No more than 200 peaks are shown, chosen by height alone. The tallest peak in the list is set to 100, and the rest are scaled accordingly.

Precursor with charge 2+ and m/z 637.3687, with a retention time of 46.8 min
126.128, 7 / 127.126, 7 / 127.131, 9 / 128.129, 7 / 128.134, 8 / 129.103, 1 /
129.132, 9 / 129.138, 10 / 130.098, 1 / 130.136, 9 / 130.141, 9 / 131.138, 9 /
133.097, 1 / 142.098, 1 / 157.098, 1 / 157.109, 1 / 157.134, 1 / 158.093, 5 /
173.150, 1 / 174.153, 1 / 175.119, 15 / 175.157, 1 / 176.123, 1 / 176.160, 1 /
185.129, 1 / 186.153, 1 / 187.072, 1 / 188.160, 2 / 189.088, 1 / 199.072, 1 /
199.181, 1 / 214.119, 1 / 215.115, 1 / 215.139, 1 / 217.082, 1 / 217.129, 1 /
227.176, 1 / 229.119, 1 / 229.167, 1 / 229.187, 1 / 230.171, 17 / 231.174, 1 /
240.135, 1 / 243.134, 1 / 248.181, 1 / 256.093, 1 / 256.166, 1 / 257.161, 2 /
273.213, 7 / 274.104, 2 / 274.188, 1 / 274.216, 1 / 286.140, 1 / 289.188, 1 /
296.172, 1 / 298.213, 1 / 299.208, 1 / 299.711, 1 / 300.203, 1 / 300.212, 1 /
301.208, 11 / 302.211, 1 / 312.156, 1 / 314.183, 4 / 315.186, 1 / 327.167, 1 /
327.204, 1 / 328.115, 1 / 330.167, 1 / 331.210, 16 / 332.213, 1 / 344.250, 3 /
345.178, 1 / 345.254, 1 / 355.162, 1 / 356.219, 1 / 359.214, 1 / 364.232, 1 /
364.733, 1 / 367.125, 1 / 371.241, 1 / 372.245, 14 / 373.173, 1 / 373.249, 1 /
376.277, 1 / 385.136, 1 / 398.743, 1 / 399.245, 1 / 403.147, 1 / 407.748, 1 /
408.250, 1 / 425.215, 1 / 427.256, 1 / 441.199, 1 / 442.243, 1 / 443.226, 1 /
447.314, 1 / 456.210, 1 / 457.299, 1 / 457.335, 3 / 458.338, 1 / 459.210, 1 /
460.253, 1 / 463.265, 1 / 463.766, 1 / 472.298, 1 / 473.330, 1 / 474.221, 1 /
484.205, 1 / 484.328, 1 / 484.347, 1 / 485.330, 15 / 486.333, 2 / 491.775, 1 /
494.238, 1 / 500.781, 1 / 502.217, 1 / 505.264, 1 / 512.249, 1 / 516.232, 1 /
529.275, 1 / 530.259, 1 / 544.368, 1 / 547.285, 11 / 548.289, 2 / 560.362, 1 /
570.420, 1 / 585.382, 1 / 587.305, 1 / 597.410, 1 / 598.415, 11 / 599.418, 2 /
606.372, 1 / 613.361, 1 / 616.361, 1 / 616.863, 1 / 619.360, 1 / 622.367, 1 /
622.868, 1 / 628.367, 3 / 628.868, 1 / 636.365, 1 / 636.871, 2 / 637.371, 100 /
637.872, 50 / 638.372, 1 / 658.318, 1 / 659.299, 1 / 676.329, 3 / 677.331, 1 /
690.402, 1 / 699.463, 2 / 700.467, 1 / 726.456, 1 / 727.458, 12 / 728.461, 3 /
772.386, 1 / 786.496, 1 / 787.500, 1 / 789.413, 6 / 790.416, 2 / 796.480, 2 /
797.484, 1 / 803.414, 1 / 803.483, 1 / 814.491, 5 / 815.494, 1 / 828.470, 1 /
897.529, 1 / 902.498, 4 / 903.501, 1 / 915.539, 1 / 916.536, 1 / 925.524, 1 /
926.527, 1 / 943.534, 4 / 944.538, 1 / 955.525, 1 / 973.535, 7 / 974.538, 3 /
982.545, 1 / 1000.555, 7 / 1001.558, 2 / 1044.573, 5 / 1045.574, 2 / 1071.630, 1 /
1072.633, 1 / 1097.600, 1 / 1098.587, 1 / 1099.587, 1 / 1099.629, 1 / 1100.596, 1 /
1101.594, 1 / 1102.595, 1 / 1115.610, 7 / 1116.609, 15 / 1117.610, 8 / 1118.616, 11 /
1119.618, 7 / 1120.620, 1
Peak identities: 126.128 reporter, 127.126 reporter, 127.131 reporter, 128.129 reporter, 128.134 reporter, 129.103 GV-CO internal, 129.132 reporter, 129.138 reporter, 130.136 reporter, 130.141 reporter, 131.138 reporter, 157.098 GV internal, 157.109 y1-H2O, 157.134 AI-CO internal, 158.093 y1-NH3, 175.119 y1, 176.123 y1 13C, 185.129 AI internal, 187.072 EG internal, 189.088 ES-CO internal, 199.072 ES-H2O internal, 199.181 IL-CO internal, 215.139 LE-CO internal, 217.082 ES internal, 227.176 IL internal, 230.171 intact tag, 231.174 intact tag 13C, 243.134 LE internal, 256.093 SEG-H2O internal, 257.161 y2-NH3, 273.213 a1, 274.104 SEG internal, 274.188 y2, 274.216 a1 13C, 286.140 EGV internal, 298.213 AIL internal, 301.208 b1, 302.211 b1 13C, 312.156 LES-H2O internal, 314.183 y3-NH3, 315.186 y3-NH3 13C, 330.167 LES internal, 331.210 y3, 332.213 y3 13C, 344.250 a2, 345.254 a2 13C, 356.219 ILE internal, 372.245 b2, 373.173 SEGV internal, 373.249 b2 13C, 403.147 ESEG internal, 427.256 AILE internal, 442.243 y4-H2O, 443.226 y4-NH3, 457.335 a3, 458.338 a3 13C, 459.210 LESE internal, 460.253 y4, 485.330 b3, 486.333 b3 13C, 529.275 y5-H2O, 530.259 y5-NH3, 547.285 y5, 548.289 y5 13C, 570.420 a4, 598.415 b4, 599.418 b4 13C, 628.367 precursor-H2O^2, 628.868 precursor-H2O^2 13C, 637.371 precursor^2, 637.872 precursor^2 13C, 638.372 precursor^2 13C2, 658.318 y6-H2O, 659.299 y6-NH3, 676.329 y6, 677.331 y6 13C, 699.463 a5, 700.467 a5 13C, 727.458 b5, 728.461 b5 13C, 772.386 y7-NH3, 786.496 a6, 787.500 a6 13C, 789.413 y7, 790.416 y7 13C, 796.480 b6-H2O, 797.484 b6-H2O 13C, 814.491 b6, 815.494 b6 13C, 902.498 y8, 903.501 y8 13C, 915.539 a7, 916.536 a7 13C, 925.524 b7-H2O, 926.527 b7-H2O 13C, 943.534 b7, 944.538 b7 13C, 955.525 y9-H2O, 973.535 y9, 974.538 y9 13C, 982.545 b8-H2O, 1000.555 b8, 1001.558 b8 13C, 1071.630 a9, 1072.633 a9 13C, 1099.629 b9
Peptide candidates:
1) (+229.16)-AAILESEGVR [0.99]
Modifications: a TMT 6/10/11-plex tag on the N-terminus | Formula: C52[13C]4H97N14[15N]O18 | Theoretical neutral mass: 1272.7241 Da | Mass error: -0.9 ppm | Bonds covered: 9 of 9 | Protein: SD03319p (Stoml2, Q8T3K9) | Taxon: Drosophila melanogaster | Measured neutral mass: 1272.723 Da | Order taken from the database: none

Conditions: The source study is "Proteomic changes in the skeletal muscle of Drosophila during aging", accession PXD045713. The specimen is from Drosophila melanogaster. Thoraces (50 per sample) homogenised in 8 M urea, LysC/trypsin digestion, TMT 10-plex labelling, pooled, basic pH reverse-phase fractionation, acidic pH C18 nanoLC-MS/MS on Orbitrap Fusion, data-dependent HCD. Sample details: run type: fraction series; strain: w1118; material: thorax (skeletal muscle), male; mixed conditions: age 1 week and 8 weeks; fraction: 14. Digested with trypsin. Instrument used: Orbitrap Fusion. Fragmentation used: HCD.